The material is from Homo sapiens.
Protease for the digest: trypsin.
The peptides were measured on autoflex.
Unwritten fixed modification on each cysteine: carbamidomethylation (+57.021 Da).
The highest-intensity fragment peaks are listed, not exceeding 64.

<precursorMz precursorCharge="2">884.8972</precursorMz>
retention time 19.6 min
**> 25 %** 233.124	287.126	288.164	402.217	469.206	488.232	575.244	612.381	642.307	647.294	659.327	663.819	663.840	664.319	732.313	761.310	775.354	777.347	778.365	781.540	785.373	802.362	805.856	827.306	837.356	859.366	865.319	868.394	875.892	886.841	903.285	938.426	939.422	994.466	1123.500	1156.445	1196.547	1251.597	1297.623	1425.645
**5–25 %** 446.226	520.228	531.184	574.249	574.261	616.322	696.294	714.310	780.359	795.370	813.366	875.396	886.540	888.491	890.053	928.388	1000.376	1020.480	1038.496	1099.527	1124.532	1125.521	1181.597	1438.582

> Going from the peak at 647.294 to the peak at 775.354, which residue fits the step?
The spacing of 128.060 matches glutamine (Q), whose residue mass is 128.059.

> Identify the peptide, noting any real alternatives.
SAGQTEASVYQQAEDGK (99%)

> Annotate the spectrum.
647.294 = y6, 775.354 = y7, 938.426 = y8, 1124.532 = y10, 1425.645 = y13, 777.347 = y14++, 805.856 = y15++, 574.249 = b6, 732.313 = b8, 994.466 = b10, 1020.480 = y9-NH3, 714.310 = b8-H2O, 813.366 = b9-H2O, 875.892 = parent-H2O++